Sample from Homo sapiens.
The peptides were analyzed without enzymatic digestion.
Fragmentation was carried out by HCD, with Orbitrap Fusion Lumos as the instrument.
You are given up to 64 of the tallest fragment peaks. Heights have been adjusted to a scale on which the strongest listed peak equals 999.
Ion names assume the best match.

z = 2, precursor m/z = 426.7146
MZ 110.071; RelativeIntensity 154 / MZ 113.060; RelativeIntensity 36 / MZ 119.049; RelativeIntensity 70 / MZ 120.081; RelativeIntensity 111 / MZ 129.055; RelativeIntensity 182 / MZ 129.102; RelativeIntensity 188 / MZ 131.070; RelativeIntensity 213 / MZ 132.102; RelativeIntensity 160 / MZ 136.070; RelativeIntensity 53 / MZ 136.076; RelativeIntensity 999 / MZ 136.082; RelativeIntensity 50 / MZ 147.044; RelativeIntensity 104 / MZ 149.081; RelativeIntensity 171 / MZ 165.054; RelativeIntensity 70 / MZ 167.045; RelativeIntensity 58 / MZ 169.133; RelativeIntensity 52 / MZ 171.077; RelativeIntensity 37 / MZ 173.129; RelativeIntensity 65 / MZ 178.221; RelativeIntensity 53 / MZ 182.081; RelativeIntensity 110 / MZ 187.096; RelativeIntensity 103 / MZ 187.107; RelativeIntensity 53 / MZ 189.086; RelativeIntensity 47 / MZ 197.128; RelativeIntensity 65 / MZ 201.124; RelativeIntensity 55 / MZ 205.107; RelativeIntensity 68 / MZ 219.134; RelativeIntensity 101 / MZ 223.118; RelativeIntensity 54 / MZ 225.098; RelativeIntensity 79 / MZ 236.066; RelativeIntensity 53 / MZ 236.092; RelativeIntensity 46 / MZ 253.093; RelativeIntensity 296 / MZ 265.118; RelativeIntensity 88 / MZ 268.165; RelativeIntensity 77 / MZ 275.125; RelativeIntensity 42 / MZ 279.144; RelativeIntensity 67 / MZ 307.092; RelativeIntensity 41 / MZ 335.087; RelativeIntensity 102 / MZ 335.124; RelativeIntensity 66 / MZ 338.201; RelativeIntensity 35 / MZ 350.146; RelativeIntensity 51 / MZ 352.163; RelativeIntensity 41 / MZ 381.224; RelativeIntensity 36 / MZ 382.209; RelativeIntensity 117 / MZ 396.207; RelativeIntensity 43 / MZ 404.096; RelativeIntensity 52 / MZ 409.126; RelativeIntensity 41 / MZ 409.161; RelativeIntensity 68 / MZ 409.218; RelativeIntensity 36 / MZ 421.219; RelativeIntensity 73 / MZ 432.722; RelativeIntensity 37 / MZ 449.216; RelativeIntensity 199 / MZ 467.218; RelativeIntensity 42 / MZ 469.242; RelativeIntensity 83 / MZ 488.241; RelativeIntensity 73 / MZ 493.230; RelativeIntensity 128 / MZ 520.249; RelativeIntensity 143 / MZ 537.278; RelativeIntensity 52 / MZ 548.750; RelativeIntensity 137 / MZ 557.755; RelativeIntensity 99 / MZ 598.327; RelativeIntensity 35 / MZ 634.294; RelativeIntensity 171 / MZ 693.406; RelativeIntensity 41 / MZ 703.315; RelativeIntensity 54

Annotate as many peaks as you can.
- imm. H, 110.071
- y1, 132.102
- y2-H2O, 201.124
- y2, 219.134
- a2, 225.098
- b2, 253.093
- internal PVA, 268.165
- b3, 350.146
- b7-H2O^2, 352.163
- internal PVAN, 382.209
- a4, 421.219
- b4, 449.216
- internal PVANS, 469.242
- b5, 520.249
- b6, 634.294
- b7-H2O, 703.315

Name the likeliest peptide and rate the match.
DHPVANSL [99%]

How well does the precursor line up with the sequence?
The theoretical m/z is 426.7141, which gives an error of +1.1 ppm.

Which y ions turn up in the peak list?
y1 and y2.